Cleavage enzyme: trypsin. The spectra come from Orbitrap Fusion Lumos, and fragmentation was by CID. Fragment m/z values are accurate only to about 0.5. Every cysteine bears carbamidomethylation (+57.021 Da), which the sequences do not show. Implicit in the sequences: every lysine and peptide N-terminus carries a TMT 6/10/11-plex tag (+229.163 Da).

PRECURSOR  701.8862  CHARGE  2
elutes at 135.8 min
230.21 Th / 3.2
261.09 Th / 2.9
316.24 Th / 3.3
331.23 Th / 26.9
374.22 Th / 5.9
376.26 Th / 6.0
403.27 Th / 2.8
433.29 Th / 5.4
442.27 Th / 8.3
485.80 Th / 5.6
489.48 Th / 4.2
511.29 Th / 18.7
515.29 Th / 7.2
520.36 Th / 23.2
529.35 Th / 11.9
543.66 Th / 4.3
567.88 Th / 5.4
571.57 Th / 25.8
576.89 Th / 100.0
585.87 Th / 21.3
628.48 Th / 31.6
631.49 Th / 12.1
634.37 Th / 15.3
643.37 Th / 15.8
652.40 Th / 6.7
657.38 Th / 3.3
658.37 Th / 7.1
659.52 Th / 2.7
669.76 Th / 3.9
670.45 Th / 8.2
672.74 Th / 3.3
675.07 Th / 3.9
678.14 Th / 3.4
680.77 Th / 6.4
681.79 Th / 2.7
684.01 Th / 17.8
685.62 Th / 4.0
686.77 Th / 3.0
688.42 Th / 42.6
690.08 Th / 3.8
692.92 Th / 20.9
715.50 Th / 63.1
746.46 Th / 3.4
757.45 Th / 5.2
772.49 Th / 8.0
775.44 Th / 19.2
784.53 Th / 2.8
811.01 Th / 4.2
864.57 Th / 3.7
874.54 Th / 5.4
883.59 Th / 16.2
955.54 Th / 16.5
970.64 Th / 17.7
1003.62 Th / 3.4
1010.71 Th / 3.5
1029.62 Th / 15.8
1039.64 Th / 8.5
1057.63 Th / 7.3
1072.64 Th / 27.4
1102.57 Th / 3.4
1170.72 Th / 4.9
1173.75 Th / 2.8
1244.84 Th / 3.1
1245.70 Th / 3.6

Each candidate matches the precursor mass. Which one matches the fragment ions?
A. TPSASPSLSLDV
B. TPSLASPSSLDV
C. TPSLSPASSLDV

Pick C, TPSLSPASSLDV.

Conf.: 99%
Peak labels:
433.29	y4
520.36	y5
688.42	y7
775.44	y8
1072.64	y11
331.23	b1
515.29	b3
628.48	b4
715.50	b5
883.59	b7
970.64	b8
1057.63	b9
1170.72	b10
670.45	y7-H2O
757.45	y8-H2O
1039.64	b9-H2O
784.53	a6
1029.62	a9
692.92	precursor-H2O++